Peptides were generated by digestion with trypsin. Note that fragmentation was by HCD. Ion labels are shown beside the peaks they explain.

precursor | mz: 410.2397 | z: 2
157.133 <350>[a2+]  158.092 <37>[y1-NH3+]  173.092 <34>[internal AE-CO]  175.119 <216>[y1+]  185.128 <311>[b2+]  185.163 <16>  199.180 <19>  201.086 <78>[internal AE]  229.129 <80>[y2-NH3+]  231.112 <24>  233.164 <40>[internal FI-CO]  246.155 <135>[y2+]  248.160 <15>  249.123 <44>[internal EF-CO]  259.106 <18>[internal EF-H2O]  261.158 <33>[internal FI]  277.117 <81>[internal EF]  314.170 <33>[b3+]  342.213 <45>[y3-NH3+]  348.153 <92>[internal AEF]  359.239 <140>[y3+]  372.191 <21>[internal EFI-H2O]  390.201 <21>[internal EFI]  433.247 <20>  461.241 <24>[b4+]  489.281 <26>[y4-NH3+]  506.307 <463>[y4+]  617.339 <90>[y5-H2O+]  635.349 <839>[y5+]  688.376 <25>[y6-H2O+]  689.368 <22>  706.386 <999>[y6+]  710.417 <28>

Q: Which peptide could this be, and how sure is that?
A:
1. IAEFIAR (99%)

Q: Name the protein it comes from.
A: Pilus assembly protein (AZI86_07280, A0A150WQY1, Bdellovibrio bacteriovorus), residues 190 to 196 (shared; other genes: 4).